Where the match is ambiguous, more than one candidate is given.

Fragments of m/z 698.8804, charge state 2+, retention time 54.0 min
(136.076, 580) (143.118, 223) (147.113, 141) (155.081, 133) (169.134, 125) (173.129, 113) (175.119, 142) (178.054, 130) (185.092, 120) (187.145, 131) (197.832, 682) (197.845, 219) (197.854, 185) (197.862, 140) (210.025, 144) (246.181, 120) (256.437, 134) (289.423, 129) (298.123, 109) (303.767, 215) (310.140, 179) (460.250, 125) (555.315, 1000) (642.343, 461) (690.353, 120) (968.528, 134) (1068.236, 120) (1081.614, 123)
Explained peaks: 147.113 y1 +K, 246.181 y2 +V, 555.315 y5 +PPD, 642.343 y6 +S, 968.528 y10, 1081.614 y11 +L, 298.123 b3-H2O, 690.353 precursor-NH3(2+), 310.140 internal PPD
ID: MPSLGIGVSPPDVK (90%)
Precursor mass error: +2.2 ppm
Explained intensity: 39%
Organism: Equus caballus
Residues whose order the peaks leave open: M1-S3, G5-V8, P10-D12

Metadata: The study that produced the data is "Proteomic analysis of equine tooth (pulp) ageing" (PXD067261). Sample origin: Equus caballus. Sample conditions: material: dental pulp of cheek tooth; extract: guanidine hydrochloride extract. The proteins were cleaved with trypsin. MS/MS acquired on Q Exactive HF.